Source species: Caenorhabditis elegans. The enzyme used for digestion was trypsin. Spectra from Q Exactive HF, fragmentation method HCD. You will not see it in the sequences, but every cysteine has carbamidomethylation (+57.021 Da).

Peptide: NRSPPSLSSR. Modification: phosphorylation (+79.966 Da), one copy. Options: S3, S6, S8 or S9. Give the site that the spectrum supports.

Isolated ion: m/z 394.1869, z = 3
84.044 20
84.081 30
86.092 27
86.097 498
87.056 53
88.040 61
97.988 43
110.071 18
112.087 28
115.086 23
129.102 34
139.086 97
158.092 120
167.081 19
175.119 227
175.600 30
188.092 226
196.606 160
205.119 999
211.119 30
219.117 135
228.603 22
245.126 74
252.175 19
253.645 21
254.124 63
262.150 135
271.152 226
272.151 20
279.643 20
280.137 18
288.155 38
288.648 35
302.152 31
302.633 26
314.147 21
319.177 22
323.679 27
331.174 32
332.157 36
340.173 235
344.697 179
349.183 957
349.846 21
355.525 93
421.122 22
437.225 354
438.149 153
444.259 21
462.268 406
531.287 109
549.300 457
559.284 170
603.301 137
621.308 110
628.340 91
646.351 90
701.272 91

Modified at S3: NRS[+79.9663]PPSLSSR. Compatible with b3 at 438.149, y5 at 549.300 and y6 at 646.351: S3. Not compatible: S6. Supporting ion data: y3 at 349.183, y4 at 462.268 and y5 at 549.300. Fit: S3, not S8. Compatible with y3 at 349.183, y4 at 462.268 and y5 at 549.300: S3. Not compatible: S9.

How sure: 0.99
Marked peaks:
349.183	y3
86.097	immonium L/I
549.300	y5
462.268	y4
437.225	b4-98
340.173	b3-98
175.119	y1
271.152	b2
438.149	b3
219.117	b4-98^2+
262.150	y2
158.092	y1-17
621.308	b6-98
531.287	y5-18
628.340	y6-18
701.272	b6-18
646.351	y6
245.126	y2-17
254.124	b2-17
87.056	a1
288.155	SLS internal
332.157	y3-17
331.174	y3-18
112.087	immonium R-17
323.679	y6^2+
421.122	b3-17
444.259	y4-18